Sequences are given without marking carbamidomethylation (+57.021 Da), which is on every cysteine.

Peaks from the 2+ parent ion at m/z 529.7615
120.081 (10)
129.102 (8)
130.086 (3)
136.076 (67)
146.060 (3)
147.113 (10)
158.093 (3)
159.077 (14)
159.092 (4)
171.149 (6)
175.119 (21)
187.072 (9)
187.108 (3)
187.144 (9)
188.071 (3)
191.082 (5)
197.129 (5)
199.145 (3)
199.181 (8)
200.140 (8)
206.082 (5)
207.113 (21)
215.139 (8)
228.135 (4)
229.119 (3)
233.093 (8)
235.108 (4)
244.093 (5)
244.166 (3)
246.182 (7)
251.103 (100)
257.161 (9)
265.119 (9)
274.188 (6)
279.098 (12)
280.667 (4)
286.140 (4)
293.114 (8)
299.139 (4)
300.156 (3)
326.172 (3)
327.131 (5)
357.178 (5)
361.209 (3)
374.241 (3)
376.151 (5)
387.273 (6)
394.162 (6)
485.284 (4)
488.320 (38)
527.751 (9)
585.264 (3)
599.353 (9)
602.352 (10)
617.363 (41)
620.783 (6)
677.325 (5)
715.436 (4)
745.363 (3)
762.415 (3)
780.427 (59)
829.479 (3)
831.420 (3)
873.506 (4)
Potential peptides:
1. DYYETIVR: 0.99
Chemical formula: C48H71N11O16 | Theoretical neutral mass: 1057.5080 Da | Precursor mass error: +0.4 ppm | Bonds covered: 6 of 7 | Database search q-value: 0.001 | Protein match: N-acetylneuraminate lyase (nanA, Q8RDN6) | Organism: Fusobacterium nucleatum | Residues the ladder does not order: D1-Y2
Annotation: 175.119 [y1], 274.188 [y2], 387.273 [y3], 488.320 [y4], 617.363 [y5], 780.427 [y6], 279.098 [b2], 158.093 [y1-17], 257.161 [y2-17], 599.353 [y5-18], 762.415 [y6-18], 251.103 [a2], 187.144 [int TI-28], 197.129 [int TI-18], 215.139 [int TI], 265.119 [int YE-28], 293.114 [int YE], 376.151 [int YET-18], 394.162 [int YET], 136.076 [imm. Y]
Probable co-eluting peptide: DAGTIAGLDVK, charge 2, m/z 530.29; its peaks: 147.113 [y1], 187.072 [b2], 244.093 [b3], 246.182 [y2], 361.209 [y3], 602.352 [y6], 715.436 [y7], 873.506 [y9]

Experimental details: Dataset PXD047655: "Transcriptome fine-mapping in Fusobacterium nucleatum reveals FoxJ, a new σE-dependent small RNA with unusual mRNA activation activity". The sample derives from Fusobacterium nucleatum subsp. nucleatum ATCC 23726. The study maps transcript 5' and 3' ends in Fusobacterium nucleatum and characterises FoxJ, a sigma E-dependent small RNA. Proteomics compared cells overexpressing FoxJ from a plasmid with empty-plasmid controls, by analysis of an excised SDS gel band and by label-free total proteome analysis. Experimental condition: strain: ATCC 23726; material: cells; genome: NZ_CP028109.1. The digesting enzyme was trypsin. Acquisition: HCD on Orbitrap Fusion.